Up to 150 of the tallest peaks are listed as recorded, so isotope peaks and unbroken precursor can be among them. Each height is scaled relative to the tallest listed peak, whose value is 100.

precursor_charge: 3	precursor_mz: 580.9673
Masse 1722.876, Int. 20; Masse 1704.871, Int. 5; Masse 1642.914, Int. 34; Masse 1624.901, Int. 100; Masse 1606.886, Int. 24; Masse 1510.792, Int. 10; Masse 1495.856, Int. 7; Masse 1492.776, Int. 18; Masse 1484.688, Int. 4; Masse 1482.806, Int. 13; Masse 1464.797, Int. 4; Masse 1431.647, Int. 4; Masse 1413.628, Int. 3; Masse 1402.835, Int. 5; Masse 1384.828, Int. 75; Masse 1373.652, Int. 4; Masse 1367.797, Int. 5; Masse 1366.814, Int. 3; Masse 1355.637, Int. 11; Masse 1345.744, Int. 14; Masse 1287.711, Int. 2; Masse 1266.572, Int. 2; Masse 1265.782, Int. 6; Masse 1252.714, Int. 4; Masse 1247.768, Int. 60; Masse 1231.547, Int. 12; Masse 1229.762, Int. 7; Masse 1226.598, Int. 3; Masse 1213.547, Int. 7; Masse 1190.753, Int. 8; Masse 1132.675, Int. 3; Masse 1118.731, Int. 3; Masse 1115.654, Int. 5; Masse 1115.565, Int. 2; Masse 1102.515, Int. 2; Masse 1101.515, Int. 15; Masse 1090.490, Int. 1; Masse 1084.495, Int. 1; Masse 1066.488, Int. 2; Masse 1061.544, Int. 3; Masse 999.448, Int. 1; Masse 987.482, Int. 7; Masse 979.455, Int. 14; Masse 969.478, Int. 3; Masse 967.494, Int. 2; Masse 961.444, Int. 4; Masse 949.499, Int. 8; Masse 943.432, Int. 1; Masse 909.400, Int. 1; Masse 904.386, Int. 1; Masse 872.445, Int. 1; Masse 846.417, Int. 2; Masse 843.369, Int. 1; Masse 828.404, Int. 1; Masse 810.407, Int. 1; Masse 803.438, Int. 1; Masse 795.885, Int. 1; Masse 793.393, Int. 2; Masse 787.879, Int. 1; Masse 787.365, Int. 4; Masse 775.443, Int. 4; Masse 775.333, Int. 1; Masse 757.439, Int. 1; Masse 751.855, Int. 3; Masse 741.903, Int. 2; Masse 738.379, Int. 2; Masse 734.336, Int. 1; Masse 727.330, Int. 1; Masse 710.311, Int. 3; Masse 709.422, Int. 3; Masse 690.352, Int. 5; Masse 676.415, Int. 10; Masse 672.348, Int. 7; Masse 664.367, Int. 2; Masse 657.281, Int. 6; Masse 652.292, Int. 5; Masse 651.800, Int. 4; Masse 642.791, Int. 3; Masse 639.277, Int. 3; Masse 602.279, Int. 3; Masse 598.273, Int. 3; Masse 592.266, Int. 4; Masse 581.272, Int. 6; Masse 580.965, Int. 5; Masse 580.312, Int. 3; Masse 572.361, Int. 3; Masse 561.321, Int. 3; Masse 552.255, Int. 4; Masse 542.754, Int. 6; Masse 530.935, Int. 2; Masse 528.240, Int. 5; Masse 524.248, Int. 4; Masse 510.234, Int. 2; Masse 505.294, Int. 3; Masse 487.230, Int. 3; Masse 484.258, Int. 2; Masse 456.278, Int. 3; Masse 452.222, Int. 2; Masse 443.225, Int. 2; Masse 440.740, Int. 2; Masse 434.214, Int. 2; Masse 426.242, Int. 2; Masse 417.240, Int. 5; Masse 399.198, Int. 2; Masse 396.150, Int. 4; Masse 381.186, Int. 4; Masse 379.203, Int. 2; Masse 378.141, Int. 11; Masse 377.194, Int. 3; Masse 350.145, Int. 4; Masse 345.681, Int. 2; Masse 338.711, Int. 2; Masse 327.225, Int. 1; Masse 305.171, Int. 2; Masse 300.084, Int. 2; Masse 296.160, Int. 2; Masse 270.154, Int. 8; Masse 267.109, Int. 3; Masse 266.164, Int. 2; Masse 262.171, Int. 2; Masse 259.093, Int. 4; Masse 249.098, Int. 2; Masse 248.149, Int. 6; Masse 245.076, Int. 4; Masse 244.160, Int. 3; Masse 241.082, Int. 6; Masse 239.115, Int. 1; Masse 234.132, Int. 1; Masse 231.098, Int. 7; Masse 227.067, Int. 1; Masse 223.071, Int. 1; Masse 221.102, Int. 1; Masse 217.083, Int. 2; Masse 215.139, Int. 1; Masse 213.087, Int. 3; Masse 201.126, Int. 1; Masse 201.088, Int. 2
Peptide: EEHGGLIR[Label:13C(6)]S[Phospho]PR[Label:13C(6)]HEK[Label:2H(4)] (70%); else something unlisted (30%)
Peak labels: 1384.828 (y12-H3PO4); 1247.768 (y11-H3PO4); 1492.776 (b13-H3PO4); 1345.744 (y11); 1482.806 (y12); 378.141 (b3-H2O); 676.415 (y5); 1190.753 (y10-H3PO4); 231.098 (a2); 241.082 (b2-H2O); 417.240 (y3); 580.965 (parent+++); 396.150 (b3); 259.093 (b2); 787.365 (b13-NH3++); 1464.797 (y12-H2O); 741.903 (y12++); 484.258 (b9-H3PO4++); 262.171 (y2-H2O); 664.367 (y11-H2O++); 440.740 (b8-H2O++); 338.711 (y5++); 757.439 (y13-H3PO4++); 795.885 (b13++)

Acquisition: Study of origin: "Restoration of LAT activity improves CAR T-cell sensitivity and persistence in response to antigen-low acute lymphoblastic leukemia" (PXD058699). The sample material stems from Homo sapiens. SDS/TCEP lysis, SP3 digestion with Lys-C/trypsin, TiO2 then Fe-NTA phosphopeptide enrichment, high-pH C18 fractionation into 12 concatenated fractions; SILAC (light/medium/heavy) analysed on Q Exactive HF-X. Protease: trypsin. Instrument of acquisition: Q Exactive HF-X. Multiply charged fragments may be listed at their singly charged m/z, since the data were charge-deconvoluted.